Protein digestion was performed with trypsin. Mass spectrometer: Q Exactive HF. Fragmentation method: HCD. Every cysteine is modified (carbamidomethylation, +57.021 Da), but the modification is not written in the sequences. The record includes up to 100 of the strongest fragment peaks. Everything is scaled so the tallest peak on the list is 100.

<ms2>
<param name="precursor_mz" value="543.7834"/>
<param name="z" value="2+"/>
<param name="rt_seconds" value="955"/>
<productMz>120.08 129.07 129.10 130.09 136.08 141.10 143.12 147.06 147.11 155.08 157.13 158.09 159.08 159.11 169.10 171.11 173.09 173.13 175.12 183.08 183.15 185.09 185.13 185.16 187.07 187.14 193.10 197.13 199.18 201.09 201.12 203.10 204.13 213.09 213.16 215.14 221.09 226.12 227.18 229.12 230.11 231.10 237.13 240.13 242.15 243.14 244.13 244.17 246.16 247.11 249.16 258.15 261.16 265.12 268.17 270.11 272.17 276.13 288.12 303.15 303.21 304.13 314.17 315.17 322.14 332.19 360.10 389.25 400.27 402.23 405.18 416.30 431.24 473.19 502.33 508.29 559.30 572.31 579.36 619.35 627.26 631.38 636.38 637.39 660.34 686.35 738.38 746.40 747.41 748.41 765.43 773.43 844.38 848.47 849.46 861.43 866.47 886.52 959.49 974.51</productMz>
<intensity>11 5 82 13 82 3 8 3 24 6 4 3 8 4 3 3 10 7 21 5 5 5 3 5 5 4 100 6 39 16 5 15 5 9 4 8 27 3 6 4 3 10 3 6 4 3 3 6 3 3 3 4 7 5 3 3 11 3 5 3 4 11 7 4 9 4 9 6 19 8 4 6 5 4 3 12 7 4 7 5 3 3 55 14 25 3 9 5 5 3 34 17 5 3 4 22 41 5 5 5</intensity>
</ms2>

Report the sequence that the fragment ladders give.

Neutral mass 1085.552 Da (precursor m/z 543.7834, 2+).

The y series is read from the C-terminus and starts from water plus a proton (19.018):
y1 147.11: +128.09 = K
y2 303.21: +156.10 = R
y3 416.30: +113.09 = L/I
y4 579.36: +163.06 = Y
y5 636.38: +57.02 = G
y6 765.43: +129.05 = E
y7 866.47: +101.04 = T
Going from the last y ion to the whole peptide (MH+): 220.09 = a gap, perhaps G + Y

b ions read from the N-terminal end; the starting point is a proton (1.007):
b2 221.09: +220.08 = a gap, perhaps G + Y
b3 322.14: +101.05 = T

So far the sequence reads [220.08 Da]TEGYLRK, with masses in place of the unread parts. Each L may be isoleucine.

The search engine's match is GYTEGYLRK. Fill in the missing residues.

- GY: calculated 220.085, observed 220.08
Its calculated mass is 1085.551 Da, and the precursor gives 1085.552.

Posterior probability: 99%
Ion assignments: y1-H2O+ 129.10 | y1-NH3+ 130.09 | Y immonium 136.08 | y1+ 147.11 | int. EG-CO 159.08 | int. EG 187.07 | a2+ 193.10 | int. TE-CO 203.10 | int. TE-H2O 213.09 | b2+ 221.09 | int. TE 231.10 | int. YT-H2O 247.11 | int. YT 265.12 | int. TEG-H2O 270.11 | int. TEG 288.12 | y2+ 303.21 | b3-H2O+ 304.13 | b3+ 322.14 | y3+ 416.30 | y4+ 579.36 | y5+ 636.38 | y6-H2O+ 747.41 | y6-NH3+ 748.41 | y6+ 765.43 | y7-H2O+ 848.47 | y7+ 866.47